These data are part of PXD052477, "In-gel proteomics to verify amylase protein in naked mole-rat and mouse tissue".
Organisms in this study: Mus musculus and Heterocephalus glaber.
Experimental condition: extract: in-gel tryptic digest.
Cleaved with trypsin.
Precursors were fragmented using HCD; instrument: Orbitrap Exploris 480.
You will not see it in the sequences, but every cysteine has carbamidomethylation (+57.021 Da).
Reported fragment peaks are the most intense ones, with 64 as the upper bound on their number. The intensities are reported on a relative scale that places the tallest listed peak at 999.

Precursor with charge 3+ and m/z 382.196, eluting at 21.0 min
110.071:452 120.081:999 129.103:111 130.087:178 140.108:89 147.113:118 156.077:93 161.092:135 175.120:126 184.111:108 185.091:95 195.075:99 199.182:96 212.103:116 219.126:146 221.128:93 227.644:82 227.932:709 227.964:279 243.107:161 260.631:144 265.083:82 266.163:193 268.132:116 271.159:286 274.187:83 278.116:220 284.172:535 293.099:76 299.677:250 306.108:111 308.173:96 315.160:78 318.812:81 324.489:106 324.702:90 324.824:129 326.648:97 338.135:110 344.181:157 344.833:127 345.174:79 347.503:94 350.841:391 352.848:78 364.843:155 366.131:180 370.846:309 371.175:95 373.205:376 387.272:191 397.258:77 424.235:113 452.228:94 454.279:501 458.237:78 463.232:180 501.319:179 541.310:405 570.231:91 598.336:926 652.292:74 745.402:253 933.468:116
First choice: NPSTFGSGLHK
P(correct): 99%
Lower-ranked matches: n/a
Chemical formula: C50H77N15O16; Matched intensity: 51%; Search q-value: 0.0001; Source protein: Hyaluronan and proteoglycan link protein 1 (Hapln1, G5AT32); Protein positions: 66-76; Organism: Heterocephalus glaber; Precursor neutral mass: 1143.566 Da; Order not shown by the fragments: S3-T4
Peak annotations:
  147.11 y1 +K
  284.17 y2 +H
  397.26 y3 +L
  454.28 y4 +G
  227.64 y4²⁺
  541.31 y5 +S
  271.16 y5²⁺
  598.34 y6 +G
  745.40 y7 +F
  373.21 y7²⁺
  344.18 y10³⁺ +PST
  212.10 b2 +NP
  129.10 y1-H2O
  130.09 y1-NH3
  266.16 y2-H2O
  219.13 y4-NH3²⁺
  458.24 y9-H2O²⁺
  195.08 b2-NH3
  184.11 a2
  185.09 int. PS
  308.17 int. GLH
  110.07 immonium H
  120.08 immonium F